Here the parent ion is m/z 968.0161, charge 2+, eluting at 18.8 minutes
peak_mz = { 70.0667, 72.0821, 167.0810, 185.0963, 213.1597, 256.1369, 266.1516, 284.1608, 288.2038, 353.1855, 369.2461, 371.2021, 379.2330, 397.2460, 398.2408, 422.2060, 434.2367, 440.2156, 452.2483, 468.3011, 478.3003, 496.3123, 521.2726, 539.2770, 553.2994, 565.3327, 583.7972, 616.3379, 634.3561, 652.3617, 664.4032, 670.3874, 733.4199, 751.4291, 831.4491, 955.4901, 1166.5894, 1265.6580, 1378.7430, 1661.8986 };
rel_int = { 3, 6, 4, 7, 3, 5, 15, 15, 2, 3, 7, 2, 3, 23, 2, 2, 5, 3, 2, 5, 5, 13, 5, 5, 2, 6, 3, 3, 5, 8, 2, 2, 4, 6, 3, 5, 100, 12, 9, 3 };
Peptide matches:
  SSVPSVLVPNPNQAQELR: 90%
Chemical formula: C83H139N25O28
Calculated mass: 1934.0221 Da
Share of listed intensity explained: 76%
Bonds covered: 7 of 17
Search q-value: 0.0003
Taxon: Apis mellifera
Neutral mass: 1934.018 Da
Annotated peaks:
| m/z | ion |
|---|---|
| 288.2038 | y2 |
| 616.3379 | y5 |
| 955.4901 | y8 |
| 1166.5894 | y10 |
| 583.7972 | y10^2 |
| 1265.6580 | y11 |
| 1378.7430 | y12 |
| 1661.8986 | y15 |
| 831.4491 | y15^2 |
| 353.1855 | b4-18 |
| 440.2156 | b5-18 |
| 539.2770 | b6-18 |
| 652.3617 | b7-18 |
| 751.4291 | b8-18 |
| 213.1597 | internal VL |
| 266.1516 | internal SVP-18 |
| 284.1608 | internal SVP |
| 397.2460 | internal PSVL |
| 496.3123 | internal PSVLV |
| 70.0667 | immonium P |
| 72.0821 | immonium V |

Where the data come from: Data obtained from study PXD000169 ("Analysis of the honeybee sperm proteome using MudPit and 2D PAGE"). The sample derives from Apis mellifera. The study catalogues the proteins of honeybee sperm. Sperm was separated from seminal fluid of pooled ejaculates from sexually mature males and analysed by 2D PAGE with LC-MS of spots and by gel-free MudPIT. The sample: material: sperm; time: adult male, 2-3 weeks after emergence; method: MudPIT, strong cation exchange then C18, Agilent QTOF. Proteins were proteolysed with trypsin.